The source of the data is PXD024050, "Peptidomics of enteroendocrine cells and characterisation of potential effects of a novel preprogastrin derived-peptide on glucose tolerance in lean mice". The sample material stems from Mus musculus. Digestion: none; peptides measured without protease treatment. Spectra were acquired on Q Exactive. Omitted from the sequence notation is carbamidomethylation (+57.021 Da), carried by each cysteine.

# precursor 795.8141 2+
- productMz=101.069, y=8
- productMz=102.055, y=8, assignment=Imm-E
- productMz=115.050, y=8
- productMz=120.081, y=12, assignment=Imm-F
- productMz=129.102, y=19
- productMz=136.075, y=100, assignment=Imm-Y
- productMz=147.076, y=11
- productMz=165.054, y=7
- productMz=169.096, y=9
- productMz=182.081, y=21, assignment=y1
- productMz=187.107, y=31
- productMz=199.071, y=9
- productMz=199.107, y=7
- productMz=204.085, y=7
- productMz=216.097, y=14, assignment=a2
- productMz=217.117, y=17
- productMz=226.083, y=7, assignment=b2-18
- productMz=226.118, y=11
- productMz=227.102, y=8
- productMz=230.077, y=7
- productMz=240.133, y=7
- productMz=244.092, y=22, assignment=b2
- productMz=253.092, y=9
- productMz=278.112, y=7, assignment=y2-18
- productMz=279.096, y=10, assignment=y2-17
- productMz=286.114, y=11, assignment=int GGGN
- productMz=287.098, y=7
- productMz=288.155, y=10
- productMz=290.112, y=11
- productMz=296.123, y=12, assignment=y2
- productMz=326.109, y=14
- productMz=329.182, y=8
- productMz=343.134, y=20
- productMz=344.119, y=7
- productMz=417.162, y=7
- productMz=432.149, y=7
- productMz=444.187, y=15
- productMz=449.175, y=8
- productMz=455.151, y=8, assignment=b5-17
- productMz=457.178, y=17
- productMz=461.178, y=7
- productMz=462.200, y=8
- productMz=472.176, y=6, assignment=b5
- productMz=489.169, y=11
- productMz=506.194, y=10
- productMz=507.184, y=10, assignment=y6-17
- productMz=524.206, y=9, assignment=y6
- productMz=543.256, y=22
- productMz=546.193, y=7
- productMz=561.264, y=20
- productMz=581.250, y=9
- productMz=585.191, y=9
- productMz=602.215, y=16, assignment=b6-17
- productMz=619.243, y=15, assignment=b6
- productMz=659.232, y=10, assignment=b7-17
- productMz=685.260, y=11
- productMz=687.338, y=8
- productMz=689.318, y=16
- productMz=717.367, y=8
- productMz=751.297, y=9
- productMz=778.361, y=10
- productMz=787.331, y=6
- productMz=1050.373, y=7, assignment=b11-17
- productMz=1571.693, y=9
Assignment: NEGGNFGGGNYGGGGNY (prob. 0.90)
Mods: none | Elemental formula: C66H87N21O26 | Theoretical neutral mass: 1589.6131 Da | Precursor error: +0.3 ppm | Share of listed intensity explained: 39% | Bonds covered: 6 of 16 | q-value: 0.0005 | Precursor neutral mass: 1589.614 Da | Residues whose order the peaks leave open: N1-E2, G3-N5, G7-Y11